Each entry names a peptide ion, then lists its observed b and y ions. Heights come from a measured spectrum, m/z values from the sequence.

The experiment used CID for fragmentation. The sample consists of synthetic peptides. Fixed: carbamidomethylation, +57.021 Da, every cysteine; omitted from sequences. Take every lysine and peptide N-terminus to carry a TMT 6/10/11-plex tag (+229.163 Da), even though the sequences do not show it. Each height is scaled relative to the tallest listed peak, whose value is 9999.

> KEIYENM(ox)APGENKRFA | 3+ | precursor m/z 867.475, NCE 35
(1182.651, 3332)[b14++] (1147.642, 9999)[y8]
(1121.661, 6664)[b5] (740.382, 3332)[y11++]
(691.873, 3332)[b7++] (618.355, 6664)[b6++]
(574.325, 6664)[y8++] (432.766, 3332)[y5++]

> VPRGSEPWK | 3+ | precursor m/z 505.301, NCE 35
(932.504, 300)[y6] (855.489, 300)[b6]
(659.408, 6000)[y3] (593.333, 1600)[y8++]
(582.393, 100)[b3] (569.814, 400)[b8++]
(562.355, 900)[y2] (476.774, 500)[b7++]
(428.248, 9999)[b6++] (394.729, 100)[y4++]
(376.276, 1600)[y1] (363.727, 700)[b5++]
(330.208, 1700)[y3++] (329.239, 1000)[b1]
(320.211, 200)[b4++] (291.700, 500)[b3++]

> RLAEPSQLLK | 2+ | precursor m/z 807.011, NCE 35
(1237.747, 1999)[b9] (1227.751, 1700)[y9]
(1124.662, 800)[b8] (1114.667, 900)[y8]
(1043.630, 600)[y7] (1011.578, 800)[b7]
(914.587, 9999)[y6] (883.520, 300)[b6]
(817.534, 200)[y5] (730.502, 1300)[y4]
(699.435, 7201)[b4] (619.377, 500)[b9++]
(602.444, 1000)[y3] (570.393, 1400)[b3]
(562.835, 600)[b8++] (506.293, 600)[b7++]
(499.355, 400)[b2] (489.360, 1400)[y2]
(457.797, 100)[y6++] (386.271, 1200)[b1]
(376.276, 2700)[y1]

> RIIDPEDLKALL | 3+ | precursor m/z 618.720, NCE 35
(1127.687, 2500)[y8] (901.592, 200)[y6]
(862.030, 100)[b11++] (805.488, 600)[b10++]
(786.565, 700)[y5] (769.969, 300)[b9++]
(727.466, 300)[b4] (673.481, 100)[y4]
(612.439, 100)[b3] (591.340, 300)[b8++]
(534.798, 2099)[b7++] (499.355, 100)[b2]
(477.285, 300)[b6++] (364.237, 9999)[b4++]
(306.723, 100)[b3++] (250.181, 300)[b2++]
(193.639, 200)[b1++]

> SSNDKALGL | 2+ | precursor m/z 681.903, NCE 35
(1061.599, 100)[b6] (1046.604, 1000)[y8]
(990.562, 100)[b5] (959.572, 400)[y7]
(845.529, 400)[y6] (730.502, 8300)[y5]
(633.304, 9999)[b4] (616.356, 3501)[b8++]
(587.845, 7001)[b7++] (531.303, 5600)[b6++]
(518.277, 500)[b3] (495.785, 2900)[b5++]
(404.234, 300)[b2] (317.202, 500)[b1]

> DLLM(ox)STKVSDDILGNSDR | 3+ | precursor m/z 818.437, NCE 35
(1140.096, 3332)[b17++] (1091.496, 1666)[y10]
(1055.057, 1666)[y17++] (953.534, 1666)[b13++]
(896.992, 1666)[b12++] (889.437, 6664)[y8]
(840.450, 6664)[b11++] (782.936, 8334)[b10++]
(774.410, 9999)[y7] (458.281, 1666)[b2]
(345.197, 1666)[b1]

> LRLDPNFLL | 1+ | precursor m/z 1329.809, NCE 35
(1198.715, 900)[b8] (1085.630, 300)[b7]
(938.562, 100)[b6] (727.466, 9999)[b4]
(612.439, 200)[b3] (499.355, 400)[b2]

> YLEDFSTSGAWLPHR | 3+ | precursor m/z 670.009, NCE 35
(1599.789, 100)[b12] (1486.705, 200)[b11]
(1300.626, 2600)[b10] (1229.589, 300)[b9]
(1172.567, 400)[b8] (1111.564, 300)[y10]
(1085.535, 900)[b7] (1024.532, 600)[y9]
(984.488, 2099)[b6] (923.485, 2400)[y8]
(917.454, 2199)[b14++] (897.456, 3701)[b5]
(836.453, 4099)[y7] (808.397, 100)[y14++]
(779.431, 1800)[y6] (751.855, 1700)[y13++]
(750.387, 4299)[b4] (708.394, 5800)[y5]
(687.333, 200)[y12++] (635.360, 1200)[b3]
(629.820, 900)[y11++] (556.286, 600)[y10++]
(522.315, 4799)[y4] (512.770, 800)[y9++]
(506.318, 500)[b2] (462.246, 900)[y8++]
(418.730, 600)[y7++] (409.231, 9999)[y3]
(393.234, 300)[b1] (390.219, 300)[y6++]
(354.701, 400)[y5++] (312.178, 300)[y2]

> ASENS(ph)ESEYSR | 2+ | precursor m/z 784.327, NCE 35
(1393.536, 1000)[b10] (1306.504, 1400)[b9]
(1267.447, 1200)[y10] (1143.440, 2400)[b8]
(1051.373, 1300)[y8] (1014.398, 1200)[b7]
(937.330, 1500)[y7] (927.366, 900)[b6]
(798.323, 700)[b5] (770.332, 7797)[y6]
(641.289, 9999)[y5] (634.227, 2500)[y10++]
(631.325, 2700)[b4] (554.257, 2500)[y4]
(526.190, 900)[y8++] (517.282, 3501)[b3]
(469.169, 200)[y7++] (425.214, 6801)[y3]
(388.239, 1000)[b2] (385.669, 700)[y6++]
(301.207, 1000)[b1] (262.151, 1100)[y2]

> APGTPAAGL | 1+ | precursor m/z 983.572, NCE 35
(852.478, 1000)[b8] (795.456, 2600)[b7]
(724.419, 1300)[b6] (683.372, 9999)[y8]
(556.329, 3300)[b4] (529.298, 200)[y6]
(455.282, 400)[b3] (428.250, 1800)[y5]
(301.207, 600)[b1]

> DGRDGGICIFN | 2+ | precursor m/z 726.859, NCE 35
(1173.588, 882)[b9] (1108.520, 3235)[y10]
(900.474, 882)[b7] (780.371, 2059)[y7]
(673.347, 9115)[b4] (666.328, 294)[y5]
(660.832, 9999)[b10++] (587.298, 4411)[b9++]
(558.320, 882)[b3] (553.244, 588)[y4]
(530.756, 4411)[b8++] (526.253, 294)[y9++]
(450.740, 588)[b7++] (394.198, 294)[b6++]
(345.197, 4411)[b1] (280.129, 588)[y2]